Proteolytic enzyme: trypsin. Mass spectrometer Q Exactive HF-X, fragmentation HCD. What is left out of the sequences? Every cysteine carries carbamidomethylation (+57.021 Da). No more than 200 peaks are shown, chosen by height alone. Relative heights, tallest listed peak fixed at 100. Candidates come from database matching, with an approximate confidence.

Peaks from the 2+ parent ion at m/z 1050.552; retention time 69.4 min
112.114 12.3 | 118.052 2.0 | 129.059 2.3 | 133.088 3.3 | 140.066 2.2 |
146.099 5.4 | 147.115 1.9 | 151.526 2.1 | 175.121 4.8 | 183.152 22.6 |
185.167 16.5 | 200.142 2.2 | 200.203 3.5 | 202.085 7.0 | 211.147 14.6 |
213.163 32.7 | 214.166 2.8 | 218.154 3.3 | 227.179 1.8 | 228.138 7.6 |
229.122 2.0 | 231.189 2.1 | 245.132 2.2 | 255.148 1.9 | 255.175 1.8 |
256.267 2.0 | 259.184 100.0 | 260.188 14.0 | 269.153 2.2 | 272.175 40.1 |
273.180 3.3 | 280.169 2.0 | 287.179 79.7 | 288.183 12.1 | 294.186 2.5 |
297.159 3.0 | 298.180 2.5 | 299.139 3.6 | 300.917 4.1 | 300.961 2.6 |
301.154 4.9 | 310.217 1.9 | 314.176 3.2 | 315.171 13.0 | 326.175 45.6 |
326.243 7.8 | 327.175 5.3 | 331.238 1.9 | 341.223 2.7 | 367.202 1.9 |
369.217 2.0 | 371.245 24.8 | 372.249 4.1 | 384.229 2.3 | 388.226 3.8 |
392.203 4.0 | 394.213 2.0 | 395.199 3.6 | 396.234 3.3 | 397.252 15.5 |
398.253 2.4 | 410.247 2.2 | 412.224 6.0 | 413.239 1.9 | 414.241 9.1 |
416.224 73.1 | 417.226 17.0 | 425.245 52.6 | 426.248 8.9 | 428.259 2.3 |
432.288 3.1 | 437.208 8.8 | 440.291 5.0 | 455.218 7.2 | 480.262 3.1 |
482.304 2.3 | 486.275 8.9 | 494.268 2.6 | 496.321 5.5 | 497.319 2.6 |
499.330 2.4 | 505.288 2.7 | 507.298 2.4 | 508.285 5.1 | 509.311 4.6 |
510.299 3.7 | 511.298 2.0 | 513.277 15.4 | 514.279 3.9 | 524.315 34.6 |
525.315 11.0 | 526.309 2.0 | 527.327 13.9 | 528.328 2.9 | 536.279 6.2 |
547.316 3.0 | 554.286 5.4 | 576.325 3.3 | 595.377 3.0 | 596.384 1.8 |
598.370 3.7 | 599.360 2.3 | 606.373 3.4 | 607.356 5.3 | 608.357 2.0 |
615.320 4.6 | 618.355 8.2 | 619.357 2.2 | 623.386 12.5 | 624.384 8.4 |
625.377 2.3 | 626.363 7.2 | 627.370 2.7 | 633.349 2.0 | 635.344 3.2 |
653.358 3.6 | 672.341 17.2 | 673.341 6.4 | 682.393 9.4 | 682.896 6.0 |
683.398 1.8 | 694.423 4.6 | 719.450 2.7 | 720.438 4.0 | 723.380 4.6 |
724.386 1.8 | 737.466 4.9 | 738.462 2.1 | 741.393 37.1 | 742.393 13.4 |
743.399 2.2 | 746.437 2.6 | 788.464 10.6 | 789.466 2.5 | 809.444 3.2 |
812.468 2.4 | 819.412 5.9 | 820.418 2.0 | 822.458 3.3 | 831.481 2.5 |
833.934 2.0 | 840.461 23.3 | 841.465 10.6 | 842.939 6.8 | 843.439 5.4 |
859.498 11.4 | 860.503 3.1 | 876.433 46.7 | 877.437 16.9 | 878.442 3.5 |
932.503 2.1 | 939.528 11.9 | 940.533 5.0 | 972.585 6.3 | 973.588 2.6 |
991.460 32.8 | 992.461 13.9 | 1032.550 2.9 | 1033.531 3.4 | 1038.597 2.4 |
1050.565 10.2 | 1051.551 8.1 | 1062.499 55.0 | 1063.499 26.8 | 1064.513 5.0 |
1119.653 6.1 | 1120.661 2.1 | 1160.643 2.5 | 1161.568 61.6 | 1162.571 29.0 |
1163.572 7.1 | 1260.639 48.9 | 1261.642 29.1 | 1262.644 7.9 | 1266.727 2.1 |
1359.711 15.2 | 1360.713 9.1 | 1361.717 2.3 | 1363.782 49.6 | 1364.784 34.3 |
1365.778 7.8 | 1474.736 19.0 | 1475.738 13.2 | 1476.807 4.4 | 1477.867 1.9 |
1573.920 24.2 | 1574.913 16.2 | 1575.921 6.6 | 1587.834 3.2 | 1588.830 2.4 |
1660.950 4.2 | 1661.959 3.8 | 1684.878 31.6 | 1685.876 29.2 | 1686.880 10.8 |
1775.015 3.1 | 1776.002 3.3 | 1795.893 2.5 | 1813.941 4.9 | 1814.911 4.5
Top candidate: [+26.0157]-FLEPIDVVVADGFGEDVPR
P(correct): 85%
Modifications: an acetaldehyde adduct on the N-terminus | Bonds covered: 17 of 18 | Measured neutral mass: 2099.089 Da
Assigned peaks: 175.12: y1; 272.18: y2; 371.25: y3; 486.28: y4; 615.32: y5; 672.34: y6; 819.41: y7; 876.43: y8; 991.46: y9; 1062.50: y10; 1161.57: y11; 1260.64: y12; 1359.71: y13; 1474.74: y14; 1587.83: y15; 1684.88: y16; 842.94: y16^2+; 287.18: b2; 416.22: b3; 513.28: b4; 626.36: b5; 741.39: b6; 840.46: b7; 939.53: b8; 1038.60: b9; 255.15: y2-17; 833.93: y16-18^2+; 723.38: b6-18; 822.46: b7-18; 146.10: a1; 259.18: a2; 388.23: a3; 598.37: a5; 812.47: a7; 183.15: int. PI-28; 211.15: int. PI; 229.12: int. ID; 314.18: int. DVV; 326.18: int. PID; 425.25: int. PIDV; 455.22: int. EPID; 524.32: int. PIDVV; 623.39: int. PIDVVV; 260.19: a2 13C; 273.18: y2 13C; 288.18: b2 13C; 372.25: y3 13C; 417.23: b3 13C; 426.25: int. PIDV 13C; 514.28: b4 13C; 525.32: int. PIDVV 13C; 624.38: int. PIDVVV 13C; 627.37: b5 13C; 673.34: y6 13C; 724.39: b6-18 13C; 742.39: b6 13C; 743.40: b6 13C2; 820.42: y7 13C; 841.47: b7 13C; 843.44: y16^2+ 13C; 877.44: y8 13C; 878.44: y8 13C2; 940.53: b8 13C; 992.46: y9 13C; 1063.50: y10 13C; 1162.57: y11 13C; 1163.57: y11 13C2; 1261.64: y12 13C; 1262.64: y12 13C2; 1360.71: y13 13C; 1361.72: y13 13C2; 1475.74: y14 13C; 1588.83: y15 13C; 1685.88: y16 13C; 1686.88: y16 13C2